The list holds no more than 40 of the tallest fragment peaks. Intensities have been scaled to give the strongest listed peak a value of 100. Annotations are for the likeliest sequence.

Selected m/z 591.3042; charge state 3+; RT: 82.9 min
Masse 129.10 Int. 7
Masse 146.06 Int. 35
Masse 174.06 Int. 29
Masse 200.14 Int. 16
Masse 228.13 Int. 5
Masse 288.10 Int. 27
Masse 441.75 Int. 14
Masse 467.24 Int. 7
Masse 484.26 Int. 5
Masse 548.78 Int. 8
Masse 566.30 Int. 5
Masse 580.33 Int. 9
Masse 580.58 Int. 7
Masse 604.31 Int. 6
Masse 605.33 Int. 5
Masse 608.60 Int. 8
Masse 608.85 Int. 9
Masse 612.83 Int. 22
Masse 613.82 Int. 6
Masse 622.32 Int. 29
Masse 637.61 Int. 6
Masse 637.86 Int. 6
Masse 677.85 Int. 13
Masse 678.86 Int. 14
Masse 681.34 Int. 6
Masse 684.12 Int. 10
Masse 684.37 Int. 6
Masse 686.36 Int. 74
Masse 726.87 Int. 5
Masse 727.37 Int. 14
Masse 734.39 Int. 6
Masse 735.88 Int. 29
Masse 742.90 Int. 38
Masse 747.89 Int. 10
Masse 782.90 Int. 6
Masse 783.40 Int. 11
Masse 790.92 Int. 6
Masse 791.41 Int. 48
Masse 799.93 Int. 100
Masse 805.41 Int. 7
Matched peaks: 441.75 = y6++, 612.83 = y9++, 686.36 = y10++, 742.90 = y11++, 799.93 = y12++, 174.06 = b1, 288.10 = b2, 129.10 = y1-H2O, 604.31 = y9-NH3++, 677.85 = y10-NH3++, 734.39 = y11-NH3++, 790.92 = y12-H2O++, 791.41 = y12-NH3++, 146.06 = a1, 200.14 = internal NL-CO, 228.13 = internal NL
What it could be:
#1 [+42.0106]-MNLFNLDRFRFEK (prob. 90%)
Molecular formula: C81H122N22O21S; Monoisotopic mass: 1770.8876 Da; Mass error: +1.8 ppm; Bonds covered: 5 of 12; Protein match: SWI/SNF-related matrix-associated actin-dependent regulator of chromatin subfamily A containing DEAD/H box 1 (SMARCAD1, Q9H4L7); Location: 1-13; Neutral mass: 1770.891 Da

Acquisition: The analysed material came from Homo sapiens. Sample conditions: strain: U2OS; treatment: hydroxyurea; time: 24 h; extract: His10-SUMO-2 conjugate purification (denaturing). Proteins were proteolysed with trypsin. Acquired with HCD fragmentation.